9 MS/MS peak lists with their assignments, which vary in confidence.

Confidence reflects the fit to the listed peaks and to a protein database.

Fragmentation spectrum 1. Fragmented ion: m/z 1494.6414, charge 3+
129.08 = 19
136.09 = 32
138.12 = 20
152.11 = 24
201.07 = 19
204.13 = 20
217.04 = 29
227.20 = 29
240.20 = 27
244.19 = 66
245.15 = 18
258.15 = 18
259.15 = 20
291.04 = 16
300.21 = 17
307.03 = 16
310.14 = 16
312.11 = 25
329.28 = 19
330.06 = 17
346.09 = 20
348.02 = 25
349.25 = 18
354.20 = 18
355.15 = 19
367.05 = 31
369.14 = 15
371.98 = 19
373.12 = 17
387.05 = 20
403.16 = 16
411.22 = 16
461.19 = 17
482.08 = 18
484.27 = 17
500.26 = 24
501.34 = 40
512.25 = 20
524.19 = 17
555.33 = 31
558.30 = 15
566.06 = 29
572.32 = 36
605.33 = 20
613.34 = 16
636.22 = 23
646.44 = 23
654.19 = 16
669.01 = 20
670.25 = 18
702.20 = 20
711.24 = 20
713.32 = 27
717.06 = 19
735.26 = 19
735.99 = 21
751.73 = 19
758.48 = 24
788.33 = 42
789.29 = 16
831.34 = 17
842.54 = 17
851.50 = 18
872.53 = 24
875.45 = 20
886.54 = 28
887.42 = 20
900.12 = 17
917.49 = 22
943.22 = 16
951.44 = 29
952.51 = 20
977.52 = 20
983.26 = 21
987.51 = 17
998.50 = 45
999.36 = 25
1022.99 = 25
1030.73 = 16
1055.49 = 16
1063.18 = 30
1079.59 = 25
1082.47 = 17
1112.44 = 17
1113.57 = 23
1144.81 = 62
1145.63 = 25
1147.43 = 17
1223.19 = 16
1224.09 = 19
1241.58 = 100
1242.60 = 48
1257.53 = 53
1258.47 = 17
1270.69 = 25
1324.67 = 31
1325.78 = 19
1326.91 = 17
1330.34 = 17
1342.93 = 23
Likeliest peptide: no peptide assigned

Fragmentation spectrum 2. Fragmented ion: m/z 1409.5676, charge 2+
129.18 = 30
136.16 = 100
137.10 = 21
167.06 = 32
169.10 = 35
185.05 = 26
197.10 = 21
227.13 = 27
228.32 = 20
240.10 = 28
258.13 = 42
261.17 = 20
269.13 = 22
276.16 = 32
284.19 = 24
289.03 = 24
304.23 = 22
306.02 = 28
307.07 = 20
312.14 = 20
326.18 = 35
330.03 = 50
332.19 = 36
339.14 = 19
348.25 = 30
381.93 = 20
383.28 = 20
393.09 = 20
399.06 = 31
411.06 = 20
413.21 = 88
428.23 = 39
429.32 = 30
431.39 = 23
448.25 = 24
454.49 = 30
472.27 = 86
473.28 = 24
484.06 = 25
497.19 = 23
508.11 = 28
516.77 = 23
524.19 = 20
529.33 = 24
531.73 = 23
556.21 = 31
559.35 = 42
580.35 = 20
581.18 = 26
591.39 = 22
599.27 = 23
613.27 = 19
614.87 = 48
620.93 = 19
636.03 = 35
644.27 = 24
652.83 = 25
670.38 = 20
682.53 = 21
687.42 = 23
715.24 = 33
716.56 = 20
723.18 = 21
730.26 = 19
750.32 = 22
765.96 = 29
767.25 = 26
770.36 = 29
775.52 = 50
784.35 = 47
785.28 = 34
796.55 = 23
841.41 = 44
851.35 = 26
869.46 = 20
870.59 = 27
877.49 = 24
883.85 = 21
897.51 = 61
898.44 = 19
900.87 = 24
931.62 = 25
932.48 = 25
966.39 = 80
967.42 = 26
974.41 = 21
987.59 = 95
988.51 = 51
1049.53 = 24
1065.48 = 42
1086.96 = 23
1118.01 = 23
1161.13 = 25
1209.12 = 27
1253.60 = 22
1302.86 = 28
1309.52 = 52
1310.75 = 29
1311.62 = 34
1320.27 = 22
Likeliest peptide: no confident match

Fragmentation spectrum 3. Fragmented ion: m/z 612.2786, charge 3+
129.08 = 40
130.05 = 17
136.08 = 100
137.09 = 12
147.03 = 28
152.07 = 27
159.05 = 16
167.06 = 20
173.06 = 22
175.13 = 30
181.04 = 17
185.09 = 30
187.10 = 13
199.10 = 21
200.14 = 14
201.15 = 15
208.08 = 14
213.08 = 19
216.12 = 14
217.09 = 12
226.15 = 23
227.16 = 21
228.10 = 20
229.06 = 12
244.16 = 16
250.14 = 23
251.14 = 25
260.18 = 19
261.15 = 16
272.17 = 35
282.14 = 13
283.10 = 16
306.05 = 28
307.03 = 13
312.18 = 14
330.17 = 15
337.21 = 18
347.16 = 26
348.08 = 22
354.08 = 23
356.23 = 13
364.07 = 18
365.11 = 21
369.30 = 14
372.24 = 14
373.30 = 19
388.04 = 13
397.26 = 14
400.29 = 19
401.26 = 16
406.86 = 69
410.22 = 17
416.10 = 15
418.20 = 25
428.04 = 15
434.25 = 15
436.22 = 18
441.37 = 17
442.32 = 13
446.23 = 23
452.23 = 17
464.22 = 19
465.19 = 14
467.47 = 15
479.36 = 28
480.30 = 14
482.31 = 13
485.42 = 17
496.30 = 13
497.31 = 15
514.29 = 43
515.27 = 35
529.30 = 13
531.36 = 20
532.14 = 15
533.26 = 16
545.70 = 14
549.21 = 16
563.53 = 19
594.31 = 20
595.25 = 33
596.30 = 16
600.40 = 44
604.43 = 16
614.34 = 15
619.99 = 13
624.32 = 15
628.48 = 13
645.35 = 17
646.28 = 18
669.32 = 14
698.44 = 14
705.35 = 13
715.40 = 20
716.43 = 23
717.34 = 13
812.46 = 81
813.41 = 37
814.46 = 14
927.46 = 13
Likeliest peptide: ESPS(+79.97)VLNTDPDAEKPR
Estimated probability: 50%
Next best: ES(+79.97)PSVLNTDPDAEKPR (prob. 40%); ESPSVLNT(+79.97)DPDAEKPR (prob. 10%)
Annotation for the first candidate: {"175.13": "y1", "272.17": "y2", "400.29": "y3", "529.30": "y4", "600.40": "y5", "715.40": "y6", "812.46": "y7", "406.86": "y7^2", "927.46": "y8", "628.48": "y11^2", "199.10": "b2-18", "482.31": "b5-98", "595.25": "b6-98", "596.30": "b6-98 M+1", "813.41": "y7 M+1"}

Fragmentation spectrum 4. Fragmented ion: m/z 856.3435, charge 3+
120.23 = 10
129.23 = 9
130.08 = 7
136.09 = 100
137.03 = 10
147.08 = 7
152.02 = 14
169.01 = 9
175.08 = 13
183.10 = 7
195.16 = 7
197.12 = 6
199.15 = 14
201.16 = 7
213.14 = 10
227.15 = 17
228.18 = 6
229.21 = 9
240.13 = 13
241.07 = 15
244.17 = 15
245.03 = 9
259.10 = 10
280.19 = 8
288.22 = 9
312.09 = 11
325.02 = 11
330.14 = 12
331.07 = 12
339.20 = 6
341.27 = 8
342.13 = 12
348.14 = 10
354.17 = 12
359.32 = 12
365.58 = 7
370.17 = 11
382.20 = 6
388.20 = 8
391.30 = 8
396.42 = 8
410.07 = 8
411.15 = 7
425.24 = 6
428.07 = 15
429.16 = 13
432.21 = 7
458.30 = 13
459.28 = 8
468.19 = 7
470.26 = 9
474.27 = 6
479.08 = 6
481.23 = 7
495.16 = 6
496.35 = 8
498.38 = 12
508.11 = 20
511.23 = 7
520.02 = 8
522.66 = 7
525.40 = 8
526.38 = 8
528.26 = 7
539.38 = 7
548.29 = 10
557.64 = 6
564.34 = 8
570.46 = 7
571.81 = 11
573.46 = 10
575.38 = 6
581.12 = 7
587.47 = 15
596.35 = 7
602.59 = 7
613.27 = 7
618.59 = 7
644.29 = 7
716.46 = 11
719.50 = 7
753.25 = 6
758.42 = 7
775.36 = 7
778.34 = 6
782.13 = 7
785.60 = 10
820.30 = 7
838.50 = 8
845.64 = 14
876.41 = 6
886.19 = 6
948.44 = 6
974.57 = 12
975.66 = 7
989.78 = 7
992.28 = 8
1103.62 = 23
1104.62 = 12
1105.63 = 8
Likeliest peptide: no reliable match

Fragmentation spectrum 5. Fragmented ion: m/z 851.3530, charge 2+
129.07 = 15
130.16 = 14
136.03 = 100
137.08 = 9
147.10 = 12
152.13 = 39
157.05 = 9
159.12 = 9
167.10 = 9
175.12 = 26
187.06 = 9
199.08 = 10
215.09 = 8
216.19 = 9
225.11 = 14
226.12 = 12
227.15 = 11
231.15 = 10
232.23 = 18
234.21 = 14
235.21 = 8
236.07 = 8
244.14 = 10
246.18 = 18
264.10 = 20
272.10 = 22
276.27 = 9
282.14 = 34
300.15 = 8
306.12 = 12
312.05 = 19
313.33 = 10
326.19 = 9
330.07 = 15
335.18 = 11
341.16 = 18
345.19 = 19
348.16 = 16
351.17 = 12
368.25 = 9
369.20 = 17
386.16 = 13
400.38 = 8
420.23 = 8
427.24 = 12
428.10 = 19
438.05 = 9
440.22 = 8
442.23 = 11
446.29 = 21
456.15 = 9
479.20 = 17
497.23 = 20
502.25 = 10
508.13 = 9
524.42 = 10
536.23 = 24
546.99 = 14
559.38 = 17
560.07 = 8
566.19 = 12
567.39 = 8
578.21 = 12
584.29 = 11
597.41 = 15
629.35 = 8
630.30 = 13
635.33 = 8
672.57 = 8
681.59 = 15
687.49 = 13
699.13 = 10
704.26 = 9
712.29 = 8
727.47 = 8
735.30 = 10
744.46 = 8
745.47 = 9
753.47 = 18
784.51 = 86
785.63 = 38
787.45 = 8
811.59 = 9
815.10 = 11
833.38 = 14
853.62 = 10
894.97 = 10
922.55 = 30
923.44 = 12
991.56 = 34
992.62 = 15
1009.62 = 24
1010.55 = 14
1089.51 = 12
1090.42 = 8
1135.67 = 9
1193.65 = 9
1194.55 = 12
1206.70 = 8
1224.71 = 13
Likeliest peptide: GSHSQSS(+79.97)S(+79.97)PGALTLGR
Estimated probability: 90%
Next best: GSHSQS(+79.97)SS(+79.97)PGALTLGR (prob. 5%)
Annotation for the first candidate: {"175.12": "y1", "232.23": "y2", "345.19": "y3", "446.29": "y4", "559.38": "y5", "687.49": "y7", "784.51": "y8", "282.14": "b3", "369.20": "b4", "497.23": "b5", "584.29": "b6", "215.09": "y2-17", "264.10": "b3-18", "351.17": "b4-18", "479.20": "b5-18", "566.19": "b6-18", "341.16": "a4", "630.30": "y6 or b13-98^2", "785.63": "y8 M+1"}

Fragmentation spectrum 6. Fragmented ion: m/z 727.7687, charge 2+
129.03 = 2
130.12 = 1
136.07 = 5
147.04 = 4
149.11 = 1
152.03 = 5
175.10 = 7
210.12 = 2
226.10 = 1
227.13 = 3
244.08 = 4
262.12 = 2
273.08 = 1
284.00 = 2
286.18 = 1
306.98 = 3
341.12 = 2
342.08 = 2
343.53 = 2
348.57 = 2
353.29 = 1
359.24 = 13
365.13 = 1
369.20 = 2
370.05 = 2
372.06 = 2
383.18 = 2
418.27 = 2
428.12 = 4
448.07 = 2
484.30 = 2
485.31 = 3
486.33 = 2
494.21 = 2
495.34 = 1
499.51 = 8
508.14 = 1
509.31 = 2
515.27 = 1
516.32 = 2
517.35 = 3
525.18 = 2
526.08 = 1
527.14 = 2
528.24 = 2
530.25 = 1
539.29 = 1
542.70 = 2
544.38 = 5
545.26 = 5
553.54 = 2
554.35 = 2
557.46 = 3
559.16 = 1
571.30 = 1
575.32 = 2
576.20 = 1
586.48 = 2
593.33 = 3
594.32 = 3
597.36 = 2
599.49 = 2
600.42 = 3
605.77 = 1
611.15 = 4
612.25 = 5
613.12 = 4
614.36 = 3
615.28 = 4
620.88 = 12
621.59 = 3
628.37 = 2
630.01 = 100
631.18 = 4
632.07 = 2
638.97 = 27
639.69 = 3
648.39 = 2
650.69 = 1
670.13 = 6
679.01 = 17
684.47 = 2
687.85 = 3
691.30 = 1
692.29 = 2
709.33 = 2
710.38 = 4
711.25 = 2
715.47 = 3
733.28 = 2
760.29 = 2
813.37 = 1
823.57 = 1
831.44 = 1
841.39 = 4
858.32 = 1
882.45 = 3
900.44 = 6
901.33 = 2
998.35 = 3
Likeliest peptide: SSSRGS(+79.97)SEAS(+79.97)PSR
Estimated probability: 30%
Next best: SSS(+79.97)RGSSEAS(+79.97)PSR (prob. 25%); S(+79.97)SSRGSSEAS(+79.97)PSR (prob. 20%); SS(+79.97)SRGSSEAS(+79.97)PSR (prob. 15%)
Annotation for the first candidate: {"359.24": "y3", "428.12": "y4-98", "709.33": "y6-17", "715.47": "y7-98", "882.45": "y8-98", "544.38": "b6-98", "760.29": "b8-98", "841.39": "b8-17", "998.35": "b10-98", "147.04": "a2", "679.01": "p-98^2"}

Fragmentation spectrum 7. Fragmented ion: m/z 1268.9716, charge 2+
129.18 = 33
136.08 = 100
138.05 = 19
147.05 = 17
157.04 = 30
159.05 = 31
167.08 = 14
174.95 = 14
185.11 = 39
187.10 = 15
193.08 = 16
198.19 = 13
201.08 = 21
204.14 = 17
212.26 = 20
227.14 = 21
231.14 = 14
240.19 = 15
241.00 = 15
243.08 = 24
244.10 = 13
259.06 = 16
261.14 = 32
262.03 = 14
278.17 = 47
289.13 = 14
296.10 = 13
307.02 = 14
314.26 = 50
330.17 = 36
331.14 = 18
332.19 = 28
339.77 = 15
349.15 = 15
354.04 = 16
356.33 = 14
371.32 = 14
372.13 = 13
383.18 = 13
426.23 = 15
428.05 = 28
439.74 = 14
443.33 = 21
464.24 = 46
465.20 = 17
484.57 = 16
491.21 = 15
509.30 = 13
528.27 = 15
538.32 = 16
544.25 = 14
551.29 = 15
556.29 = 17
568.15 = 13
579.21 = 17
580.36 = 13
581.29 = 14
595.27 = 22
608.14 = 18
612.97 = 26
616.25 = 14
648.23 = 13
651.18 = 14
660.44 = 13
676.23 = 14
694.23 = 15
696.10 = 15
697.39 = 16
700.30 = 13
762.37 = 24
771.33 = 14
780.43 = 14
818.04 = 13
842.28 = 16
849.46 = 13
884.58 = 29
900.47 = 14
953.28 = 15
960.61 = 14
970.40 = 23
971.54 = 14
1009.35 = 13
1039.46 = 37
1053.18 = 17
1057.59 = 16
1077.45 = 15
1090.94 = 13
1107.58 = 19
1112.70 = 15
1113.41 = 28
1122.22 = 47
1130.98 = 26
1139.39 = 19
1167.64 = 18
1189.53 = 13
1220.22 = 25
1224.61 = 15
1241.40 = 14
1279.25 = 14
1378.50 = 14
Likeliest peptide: IAELEEERS(+79.97)QGS(+79.97)TSNS(+79.97)DWMK
Estimated probability: 30%
Next best: IAELEEERS(+79.97)QGS(+79.97)TS(+79.97)NSDWMK (prob. 20%); IAELEEERS(+79.97)QGST(+79.97)S(+79.97)NSDWMK (prob. 10%); IAELEEERS(+79.97)QGSTS(+79.97)NS(+79.97)DWMK (prob. 10%)
Annotation for the first candidate: {"147.05": "y1", "278.17": "y2", "464.24": "y3", "579.21": "y4", "185.11": "b2", "314.26": "b3", "556.29": "b5", "970.40": "b8", "129.18": "y1-18", "261.14": "y2-17", "648.23": "y5-98", "762.37": "y6-98", "842.28": "y6-18", "849.46": "y7-98", "167.08": "b2-18", "296.10": "b3-18", "538.32": "b5-18", "1039.46": "b9-98", "1167.64": "b10-98", "1224.61": "b11-98", "612.97": "b11-98^2", "528.27": "a5", "1220.22": "p-98^2", "159.05": "W immonium", "465.20": "y3 M+1", "971.54": "b8 M+1"}

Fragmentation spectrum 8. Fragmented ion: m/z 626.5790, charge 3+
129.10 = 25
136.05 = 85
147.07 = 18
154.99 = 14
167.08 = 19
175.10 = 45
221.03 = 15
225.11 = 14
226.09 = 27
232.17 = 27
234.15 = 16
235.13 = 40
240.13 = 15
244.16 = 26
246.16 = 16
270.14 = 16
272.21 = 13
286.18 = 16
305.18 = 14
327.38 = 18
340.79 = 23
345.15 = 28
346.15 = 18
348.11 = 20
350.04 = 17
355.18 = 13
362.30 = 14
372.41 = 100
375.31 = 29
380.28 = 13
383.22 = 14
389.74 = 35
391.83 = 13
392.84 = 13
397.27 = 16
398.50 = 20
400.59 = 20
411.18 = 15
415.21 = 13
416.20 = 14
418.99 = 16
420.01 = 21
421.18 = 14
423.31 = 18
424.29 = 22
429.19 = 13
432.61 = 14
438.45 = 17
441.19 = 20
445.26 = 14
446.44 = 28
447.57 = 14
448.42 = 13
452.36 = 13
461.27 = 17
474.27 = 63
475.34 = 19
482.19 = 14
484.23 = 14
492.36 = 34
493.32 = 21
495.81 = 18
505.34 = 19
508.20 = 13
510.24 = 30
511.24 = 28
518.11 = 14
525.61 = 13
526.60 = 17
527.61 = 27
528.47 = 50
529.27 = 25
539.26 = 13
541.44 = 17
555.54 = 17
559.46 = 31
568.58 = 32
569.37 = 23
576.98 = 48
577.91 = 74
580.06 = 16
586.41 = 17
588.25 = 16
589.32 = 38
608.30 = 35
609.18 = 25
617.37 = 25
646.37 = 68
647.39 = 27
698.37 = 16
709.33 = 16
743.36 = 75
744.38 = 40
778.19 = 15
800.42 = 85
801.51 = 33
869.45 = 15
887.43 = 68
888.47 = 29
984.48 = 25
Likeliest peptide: HPS(+79.97)HSTS(+79.97)PSGPGDEVAR
Estimated probability: 70%
Next best: HPS(+79.97)HS(+79.97)TSPSGPGDEVAR (prob. 10%); HPS(+79.97)HST(+79.97)SPSGPGDEVAR (prob. 10%)
Annotation for the first candidate: {"175.10": "y1", "246.16": "y2", "345.15": "y3", "474.27": "y4", "589.32": "y5", "646.37": "y6", "743.36": "y7", "372.41": "y7^2", "800.42": "y8", "887.43": "y9", "984.48": "y10", "235.13": "b2", "539.26": "b4", "270.14": "b4^2", "577.91": "y12-98^2", "441.19": "b4-98", "568.58": "b10^2 or b16^3", "475.34": "y4 M+1", "647.39": "y6 M+1", "744.38": "y7 M+1", "801.51": "y8 M+1", "888.47": "y9 M+1"}

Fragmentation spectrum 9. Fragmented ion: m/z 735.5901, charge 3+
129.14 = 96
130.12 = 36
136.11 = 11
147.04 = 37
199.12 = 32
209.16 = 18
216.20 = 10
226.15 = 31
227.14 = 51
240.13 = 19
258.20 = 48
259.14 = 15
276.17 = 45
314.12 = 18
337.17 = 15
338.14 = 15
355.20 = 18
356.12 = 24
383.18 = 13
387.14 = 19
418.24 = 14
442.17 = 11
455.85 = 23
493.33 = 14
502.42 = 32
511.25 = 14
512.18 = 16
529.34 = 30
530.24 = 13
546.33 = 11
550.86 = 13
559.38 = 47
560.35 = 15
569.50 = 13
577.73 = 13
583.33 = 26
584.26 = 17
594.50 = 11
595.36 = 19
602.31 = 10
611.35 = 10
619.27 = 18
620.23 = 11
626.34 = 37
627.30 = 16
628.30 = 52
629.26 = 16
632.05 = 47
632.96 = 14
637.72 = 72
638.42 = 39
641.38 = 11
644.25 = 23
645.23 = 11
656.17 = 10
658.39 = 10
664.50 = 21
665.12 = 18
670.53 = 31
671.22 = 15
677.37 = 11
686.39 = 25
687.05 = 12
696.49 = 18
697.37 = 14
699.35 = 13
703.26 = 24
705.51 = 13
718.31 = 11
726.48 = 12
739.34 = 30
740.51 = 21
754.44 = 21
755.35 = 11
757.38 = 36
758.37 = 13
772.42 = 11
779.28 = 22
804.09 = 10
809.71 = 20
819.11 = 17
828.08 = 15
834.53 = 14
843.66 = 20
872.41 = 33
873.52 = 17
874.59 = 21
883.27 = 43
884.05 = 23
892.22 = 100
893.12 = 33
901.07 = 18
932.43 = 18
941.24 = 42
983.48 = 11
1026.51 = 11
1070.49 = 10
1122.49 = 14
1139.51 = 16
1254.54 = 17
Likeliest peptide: KPESSKDS(+79.97)S(+79.97)EDES(+79.97)GPEEK
Estimated probability: 80%
Next best: KPESS(+79.97)KDSS(+79.97)EDES(+79.97)GPEEK (prob. 10%); KPESS(+79.97)KDS(+79.97)SEDES(+79.97)GPEEK (prob. 5%)
Annotation for the first candidate: {"147.04": "y1", "276.17": "y2", "502.42": "y4", "559.38": "y5", "726.48": "y6", "226.15": "b2", "355.20": "b3", "442.17": "b4", "529.34": "b5", "772.42": "b7", "901.07": "b15^2", "129.14": "y1-18", "628.30": "y6-98", "757.38": "y7-98", "872.41": "y8-98", "209.16": "b2-17", "511.25": "b5-18", "754.44": "b7-18", "569.50": "b10-98^2", "337.17": "b3-18 or b9-98^3", "703.26": "p-98^3", "530.24": "b5 M+1", "560.35": "y5 M+1", "629.26": "y6-98 M+1", "755.35": "b7-18 M+1", "758.37": "y7-98 M+1", "873.52": "y8-98 M+1"}

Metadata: The specimen is from Mus musculus. Recorded on Orbitrap Fusion Lumos. Fragment tolerance: 0.5 m/z.